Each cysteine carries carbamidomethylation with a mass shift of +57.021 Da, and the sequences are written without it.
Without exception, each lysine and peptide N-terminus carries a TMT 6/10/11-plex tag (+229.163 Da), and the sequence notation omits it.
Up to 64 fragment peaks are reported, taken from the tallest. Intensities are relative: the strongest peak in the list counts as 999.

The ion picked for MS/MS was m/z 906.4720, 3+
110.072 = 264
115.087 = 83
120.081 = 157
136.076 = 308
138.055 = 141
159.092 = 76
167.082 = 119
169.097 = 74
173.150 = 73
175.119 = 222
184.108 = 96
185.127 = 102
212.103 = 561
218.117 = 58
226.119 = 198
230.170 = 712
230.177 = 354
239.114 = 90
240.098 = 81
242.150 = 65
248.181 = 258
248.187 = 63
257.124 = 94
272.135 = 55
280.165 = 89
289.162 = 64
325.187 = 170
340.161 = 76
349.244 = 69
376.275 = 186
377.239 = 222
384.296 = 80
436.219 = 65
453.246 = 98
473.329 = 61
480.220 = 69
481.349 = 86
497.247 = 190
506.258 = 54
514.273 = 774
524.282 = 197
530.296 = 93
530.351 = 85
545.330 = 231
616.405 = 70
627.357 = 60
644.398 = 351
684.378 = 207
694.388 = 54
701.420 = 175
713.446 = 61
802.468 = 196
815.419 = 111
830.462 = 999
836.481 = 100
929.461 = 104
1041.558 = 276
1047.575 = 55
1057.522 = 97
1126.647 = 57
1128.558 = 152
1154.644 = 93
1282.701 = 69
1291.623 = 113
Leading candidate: FPAVGEP[Oxidation]NIQQYAQNMGLPQNR (85%)
Modifications: oxidation on P7 | Calculated monoisotopic mass: 2716.3594 Da | Precursor error: +12.8 ppm | Bonds covered: 15 of 21 | Protein's organism: Homo sapiens
Fragment ions: 175.119: y1, 289.162: y2, 514.273: y4, 627.357: y5, 684.378: y6, 815.419: y7, 929.461: y8, 1057.522: y9, 1128.558: y10, 1291.623: y11, 377.239: b1, 545.330: b3, 644.398: b4, 701.420: b5, 830.462: b6, 272.135: y2-NH3, 497.247: y4-NH3, 349.244: a1, 616.405: a4, 802.468: a6, 169.097: int. PA, 226.119: int. PQ, 242.150: int. IQ, 257.124: int. QQ, 325.187: int. PAVG, 340.161: int. PQN, 453.246: int. LPQN, 120.081: imm(F), 136.076: imm(Y), 230.170: tag ion

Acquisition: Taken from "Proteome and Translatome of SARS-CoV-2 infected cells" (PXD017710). Biological source: Homo sapiens. Human cells were infected with SARS-CoV-2 and their proteome and translatome were profiled at 2, 6, 10 and 24 hours after infection. Samples were multiplexed with TMT labelling, with a bridge channel of control sample, and the pooled multiplex was fractionated by high-pH reversed-phase chromatography. Sample details: run type: fraction series; material: cells; fraction: 6. The proteins were cleaved with trypsin. MS/MS on Q Exactive HF, fragmentation by HCD.